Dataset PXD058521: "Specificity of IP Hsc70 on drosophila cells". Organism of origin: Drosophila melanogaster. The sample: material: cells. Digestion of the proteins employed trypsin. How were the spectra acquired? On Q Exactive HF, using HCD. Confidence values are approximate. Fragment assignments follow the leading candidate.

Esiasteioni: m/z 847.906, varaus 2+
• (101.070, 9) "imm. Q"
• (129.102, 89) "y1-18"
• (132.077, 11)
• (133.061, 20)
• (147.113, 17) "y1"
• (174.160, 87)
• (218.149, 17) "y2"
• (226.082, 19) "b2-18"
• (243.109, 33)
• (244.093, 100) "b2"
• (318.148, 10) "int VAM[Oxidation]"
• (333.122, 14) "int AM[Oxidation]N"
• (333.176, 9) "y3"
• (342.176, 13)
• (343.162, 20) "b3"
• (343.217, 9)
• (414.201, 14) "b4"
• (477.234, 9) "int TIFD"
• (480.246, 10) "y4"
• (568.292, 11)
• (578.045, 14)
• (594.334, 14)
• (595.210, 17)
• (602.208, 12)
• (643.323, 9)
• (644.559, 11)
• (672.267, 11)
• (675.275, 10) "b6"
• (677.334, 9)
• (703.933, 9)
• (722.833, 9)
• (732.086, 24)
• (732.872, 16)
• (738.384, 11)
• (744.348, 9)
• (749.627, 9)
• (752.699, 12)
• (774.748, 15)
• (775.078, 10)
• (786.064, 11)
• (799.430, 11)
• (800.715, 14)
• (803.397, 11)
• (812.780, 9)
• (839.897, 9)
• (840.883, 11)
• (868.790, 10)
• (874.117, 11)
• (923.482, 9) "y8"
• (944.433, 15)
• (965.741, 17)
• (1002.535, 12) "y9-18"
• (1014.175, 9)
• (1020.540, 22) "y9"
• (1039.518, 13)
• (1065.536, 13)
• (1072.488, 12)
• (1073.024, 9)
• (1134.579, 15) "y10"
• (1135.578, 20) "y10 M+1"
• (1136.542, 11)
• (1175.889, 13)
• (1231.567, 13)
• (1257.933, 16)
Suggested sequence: N[Deamidated]QVAM[Oxidation]NPTQTIFDAK
P(correct): 0.85
Next best: NQ[Deamidated]VAM[Oxidation]NPTQTIFDAK (prob. 0.10)
Same sequence; the site is what is uncertain.
Chemical formula: C72H115N19O26S | Theoretical neutral mass: 1693.7981 Da | Intensity explained: 40% | Cleavages seen: 10 of 14 | Source protein: Heat shock 70 kDa protein cognate 4 (Hsc70-4, P11147) | Residues: 57-71 | Organism: Drosophila melanogaster | Neutral mass: 1693.797 Da | Order not shown by the fragments: N1-Q2, T8-I11